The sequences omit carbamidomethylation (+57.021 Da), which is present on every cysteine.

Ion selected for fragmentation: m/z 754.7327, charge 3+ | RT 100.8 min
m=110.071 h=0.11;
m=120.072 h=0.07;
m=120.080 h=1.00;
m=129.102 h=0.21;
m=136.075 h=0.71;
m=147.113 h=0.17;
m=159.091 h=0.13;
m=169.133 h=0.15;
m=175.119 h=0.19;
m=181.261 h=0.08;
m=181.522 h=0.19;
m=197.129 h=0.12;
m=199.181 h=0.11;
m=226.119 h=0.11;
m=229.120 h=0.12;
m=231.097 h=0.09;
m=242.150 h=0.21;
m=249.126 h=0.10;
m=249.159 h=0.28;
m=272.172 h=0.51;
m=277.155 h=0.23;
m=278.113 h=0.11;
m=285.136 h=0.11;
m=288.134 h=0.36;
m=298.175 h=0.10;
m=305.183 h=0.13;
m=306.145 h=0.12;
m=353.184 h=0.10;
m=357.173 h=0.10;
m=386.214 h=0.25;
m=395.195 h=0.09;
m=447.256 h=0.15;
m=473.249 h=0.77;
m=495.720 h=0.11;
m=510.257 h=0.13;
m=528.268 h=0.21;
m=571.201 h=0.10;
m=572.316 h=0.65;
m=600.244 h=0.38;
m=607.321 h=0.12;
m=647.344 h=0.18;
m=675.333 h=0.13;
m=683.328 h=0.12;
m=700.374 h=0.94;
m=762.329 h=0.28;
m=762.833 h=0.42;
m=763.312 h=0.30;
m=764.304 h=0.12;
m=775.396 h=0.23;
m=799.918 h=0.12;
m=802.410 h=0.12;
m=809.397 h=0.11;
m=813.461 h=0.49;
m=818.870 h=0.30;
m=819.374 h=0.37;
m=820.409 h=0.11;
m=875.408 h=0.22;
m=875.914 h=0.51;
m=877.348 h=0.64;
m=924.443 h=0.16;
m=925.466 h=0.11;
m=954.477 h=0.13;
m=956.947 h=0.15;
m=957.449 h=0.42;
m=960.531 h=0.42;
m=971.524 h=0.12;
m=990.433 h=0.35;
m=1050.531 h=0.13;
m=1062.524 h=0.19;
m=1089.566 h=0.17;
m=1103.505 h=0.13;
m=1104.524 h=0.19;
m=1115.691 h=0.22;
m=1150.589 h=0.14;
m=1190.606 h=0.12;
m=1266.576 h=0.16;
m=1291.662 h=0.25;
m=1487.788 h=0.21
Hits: {"GTFVELQPVTTEFLQVSNPR": "very high, 99%"}
Modified residues: none
Molecular formula: C102H160N26O32
Theoretical neutral mass: 2261.1692 Da
Precursor error: +3.1 ppm
Explained intensity: 42%
Protein match: Ubiquitin fusion degradation protein UFD1CY (UFD1CY, A0A125YHC6)
Protein positions: 120-139
Marked peaks: 175.119: y1 +R, 272.172: y2 +P, 386.214: y3 +N, 473.249: y4 +S, 572.316: y5 +V, 700.374: y6 +Q, 813.461: y7 +L, 960.531: y8 +F, 1089.566: y9 +E, 1190.606: y10 +T, 1291.662: y11 +T, 1487.788: y13 +PV, 306.145: b3 +GTF, 647.344: b6 +VEL, 775.396: b7 +Q, 971.524: b9 +PV, 799.918: y14-NH3^2, 288.134: b3-H2O, 954.477: b9-NH3, 298.175: int PVT, 528.268: int PVTTE, 675.333: int PVTTEF, 120.080: imm. F
Apparently also in the isolation window: HFEDAYNLLYILCGEDHDYTVAAGTK (4+, m/z 754.60): 147.113: y1, 285.136: b2, 305.183: y3, 447.256: y5, 600.244: b5, 877.348: b7, 925.466: y9, 990.433: b8, 1062.524: y10, 1266.576: b10

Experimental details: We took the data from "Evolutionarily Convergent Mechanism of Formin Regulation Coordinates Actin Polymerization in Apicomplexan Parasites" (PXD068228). Organism: Toxoplasma gondii ME49. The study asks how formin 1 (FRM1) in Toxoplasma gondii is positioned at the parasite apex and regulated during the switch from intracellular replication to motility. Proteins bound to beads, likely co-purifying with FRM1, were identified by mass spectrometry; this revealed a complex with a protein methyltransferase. Experimental condition: strain: ME49; extract: in-gel tryptic digest. Proteins were cut into peptides with trypsin. MS/MS acquired on Orbitrap Eclipse.